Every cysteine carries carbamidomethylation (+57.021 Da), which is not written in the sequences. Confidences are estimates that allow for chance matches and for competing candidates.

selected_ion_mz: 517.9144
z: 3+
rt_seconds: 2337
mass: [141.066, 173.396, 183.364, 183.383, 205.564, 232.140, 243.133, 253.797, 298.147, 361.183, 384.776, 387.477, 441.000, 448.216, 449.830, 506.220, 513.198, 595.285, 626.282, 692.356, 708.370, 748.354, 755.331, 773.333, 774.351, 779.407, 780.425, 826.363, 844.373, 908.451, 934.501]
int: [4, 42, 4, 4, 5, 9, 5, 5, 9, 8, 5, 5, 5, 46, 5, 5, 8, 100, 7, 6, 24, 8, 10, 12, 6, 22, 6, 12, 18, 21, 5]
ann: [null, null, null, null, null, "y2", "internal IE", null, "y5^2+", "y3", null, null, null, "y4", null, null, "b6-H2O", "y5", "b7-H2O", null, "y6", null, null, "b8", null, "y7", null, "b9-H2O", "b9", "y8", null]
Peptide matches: {"ADDGATIEALFSEGR": "99%"}
Precursor error: +0.1 ppm; Matched intensity: 70%; Cleavages seen: 7 of 14; Measured neutral mass: 1550.721 Da; Order not fixed by the main ion series: A1-I7, G14-R15

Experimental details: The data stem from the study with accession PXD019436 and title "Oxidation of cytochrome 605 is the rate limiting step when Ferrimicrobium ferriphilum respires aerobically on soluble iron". Origin (species): Ferrimicrobium acidiphilum DSM 19497. The sample: run type: fraction series; strain: DSM 19497; material: cells; fraction: basic reverse phase fraction 07. Digested with trypsin. Fragment spectra were generated by HCD and measured on Orbitrap Fusion.